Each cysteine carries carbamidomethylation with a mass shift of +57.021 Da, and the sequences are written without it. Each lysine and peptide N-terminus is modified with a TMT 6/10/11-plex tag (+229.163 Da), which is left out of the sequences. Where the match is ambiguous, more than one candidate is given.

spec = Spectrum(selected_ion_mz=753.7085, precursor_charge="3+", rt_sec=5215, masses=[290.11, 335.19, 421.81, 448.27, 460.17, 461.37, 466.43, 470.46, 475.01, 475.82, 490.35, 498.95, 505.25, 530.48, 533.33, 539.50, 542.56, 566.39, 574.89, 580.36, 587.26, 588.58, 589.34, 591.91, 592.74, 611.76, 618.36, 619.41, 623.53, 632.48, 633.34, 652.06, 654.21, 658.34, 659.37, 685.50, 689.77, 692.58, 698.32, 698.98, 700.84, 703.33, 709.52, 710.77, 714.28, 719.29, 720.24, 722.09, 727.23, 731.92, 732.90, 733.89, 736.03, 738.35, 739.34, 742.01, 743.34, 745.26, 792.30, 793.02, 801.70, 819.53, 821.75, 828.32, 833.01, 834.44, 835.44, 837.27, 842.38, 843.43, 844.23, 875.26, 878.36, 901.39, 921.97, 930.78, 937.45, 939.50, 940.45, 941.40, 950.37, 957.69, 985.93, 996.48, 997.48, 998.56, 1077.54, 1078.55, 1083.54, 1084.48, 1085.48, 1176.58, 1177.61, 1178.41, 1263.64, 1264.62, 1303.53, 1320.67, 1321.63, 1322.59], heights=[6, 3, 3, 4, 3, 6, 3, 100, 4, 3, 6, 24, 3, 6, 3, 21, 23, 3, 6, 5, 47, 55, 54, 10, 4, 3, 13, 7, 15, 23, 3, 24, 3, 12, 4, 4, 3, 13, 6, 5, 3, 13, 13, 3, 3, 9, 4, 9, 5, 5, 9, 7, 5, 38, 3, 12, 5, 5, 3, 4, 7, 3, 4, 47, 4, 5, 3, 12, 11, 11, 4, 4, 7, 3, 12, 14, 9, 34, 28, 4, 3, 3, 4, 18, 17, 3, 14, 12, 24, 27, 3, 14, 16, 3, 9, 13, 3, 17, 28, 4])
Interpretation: AFGLTDDQVSGPPSAPAEDR 99%
Mods: only the fixed ones
Monoisotopic mass: 2258.1018 Da
Explained intensity: 45%
Bond coverage: 14 of 19
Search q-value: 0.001
Protein match: Protein TFG (TFG, Q92734)
Observed mass: 2258.104 Da
Peaks accounted for: [(290.11, "y2+"), (448.27, "b2+"), (470.46, "y9++"), (498.95, "y10++"), (505.25, "b3+"), (539.50, "b8++"), (542.56, "y11++"), (587.26, "y5+"), (591.91, "y12++"), (618.36, "b4+"), (623.53, "b10-H2O++"), (632.48, "b10++"), (652.06, "b11-H2O++"), (658.34, "y6+"), (659.37, "y6+ iso1"), (709.52, "b12++"), (719.29, "b5+"), (720.24, "b5+ iso1"), (745.26, "y7+"), (834.44, "b6+"), (835.44, "b6+ iso1"), (837.27, "b15++"), (842.38, "y8+"), (939.50, "y9+"), (996.48, "y10+"), (1077.54, "b8+"), (1083.54, "y11+"), (1176.58, "b9+"), (1263.64, "b10+"), (1320.67, "b11+")]

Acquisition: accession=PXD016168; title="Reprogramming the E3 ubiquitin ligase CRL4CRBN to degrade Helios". The sample material stems from Homo sapiens. The protease used was trypsin. Fragmentation was carried out by CID, with Orbitrap Fusion Lumos as the instrument. MS2 resolution: low (0.5 m/z tolerance).